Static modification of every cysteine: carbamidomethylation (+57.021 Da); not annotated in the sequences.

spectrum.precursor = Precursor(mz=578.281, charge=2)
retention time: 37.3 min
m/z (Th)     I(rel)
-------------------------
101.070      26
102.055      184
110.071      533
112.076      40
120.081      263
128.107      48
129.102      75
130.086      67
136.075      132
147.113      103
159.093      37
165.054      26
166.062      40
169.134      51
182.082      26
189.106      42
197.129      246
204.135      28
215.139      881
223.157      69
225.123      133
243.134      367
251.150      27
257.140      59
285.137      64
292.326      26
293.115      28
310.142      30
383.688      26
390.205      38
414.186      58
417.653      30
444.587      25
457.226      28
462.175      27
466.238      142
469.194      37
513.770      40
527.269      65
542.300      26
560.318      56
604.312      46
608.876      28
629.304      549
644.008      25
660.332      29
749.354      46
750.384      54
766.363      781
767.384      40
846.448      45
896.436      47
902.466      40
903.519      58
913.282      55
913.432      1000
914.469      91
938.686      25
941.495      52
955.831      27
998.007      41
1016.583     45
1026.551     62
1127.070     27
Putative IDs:
1) [Acetyl]-SLFHYRQY: 99%
Modified residues: acetylation on the N-terminus | Chemical formula: C55H74N14O14 | Explained intensity: 72% | Backbone bonds with an ion: 7 of 7 | Organism: Homo sapiens
Peak labels: 182.08: y1 +Y, 310.14: y2 +Q, 466.24: y3 +R, 629.30: y4 +Y, 766.36: y5 +H, 383.69: y5 2+, 913.43: y6 +F, 457.23: y6 2+, 513.77: y7 2+ +L, 243.13: b2 +[Acetyl]-SL, 390.21: b3 +F, 527.27: b4 +H, 293.12: y2-NH3, 225.12: b2-H2O, 102.06: a1, 215.14: a2, 257.14: internal FH-CO, 285.14: internal FH, 101.07: imm. Q, 110.07: imm. H, 120.08: imm. F, 136.08: imm. Y

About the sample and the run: Species: Homo sapiens. Dissociation method: HCD.